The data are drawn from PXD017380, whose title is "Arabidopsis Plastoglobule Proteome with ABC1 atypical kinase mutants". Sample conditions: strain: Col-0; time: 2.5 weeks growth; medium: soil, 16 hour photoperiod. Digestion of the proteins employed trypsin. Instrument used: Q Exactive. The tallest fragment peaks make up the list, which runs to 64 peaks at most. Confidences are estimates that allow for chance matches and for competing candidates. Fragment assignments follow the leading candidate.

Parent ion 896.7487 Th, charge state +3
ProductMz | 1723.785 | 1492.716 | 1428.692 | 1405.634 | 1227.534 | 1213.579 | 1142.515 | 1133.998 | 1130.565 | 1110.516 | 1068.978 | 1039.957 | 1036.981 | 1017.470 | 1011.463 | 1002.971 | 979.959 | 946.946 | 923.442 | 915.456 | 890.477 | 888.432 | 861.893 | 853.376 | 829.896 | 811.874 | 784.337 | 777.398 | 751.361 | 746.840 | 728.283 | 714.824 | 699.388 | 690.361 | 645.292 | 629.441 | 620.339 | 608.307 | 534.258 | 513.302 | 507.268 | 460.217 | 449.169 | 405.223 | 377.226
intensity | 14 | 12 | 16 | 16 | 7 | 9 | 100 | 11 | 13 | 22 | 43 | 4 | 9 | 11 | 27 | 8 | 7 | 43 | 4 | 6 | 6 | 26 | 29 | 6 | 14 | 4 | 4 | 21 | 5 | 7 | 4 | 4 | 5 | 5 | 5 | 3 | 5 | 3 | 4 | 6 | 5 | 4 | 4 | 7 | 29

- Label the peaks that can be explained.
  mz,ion
751.361,y7
888.432,y8
1017.470,y9
1130.565,y10
1405.634,y12
746.840,y13 2+
861.893,y15 2+
946.946,y17 2+
1011.463,y18 2+
1068.978,y19 2+
1142.515,y20 2+
853.376,b8
1428.692,y13-CH4SO
829.896,y15-CH4SO 2+
1036.981,y19-CH4SO 2+
1110.516,y20-CH4SO 2+
1133.998,y20-NH3 2+
449.169,FDEG internal

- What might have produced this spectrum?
  - FSGIFDEGLTESQM[+15.9949]IEHMSDLASK [0.99]

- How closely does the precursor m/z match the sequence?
  Using the theoretical m/z of 896.7438, one obtains an error of +5.5 ppm.

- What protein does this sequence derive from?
  Glycine dehydrogenase (decarboxylating) 2, mitochondrial (GLDP2, O80988), residues 127 to 150; number of other genes with the same peptide: 3.

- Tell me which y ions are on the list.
  y7, y8, y9, y10, y12, y13, y15, y17, y18, y19 and y20.

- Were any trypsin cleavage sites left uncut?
  No missed sites.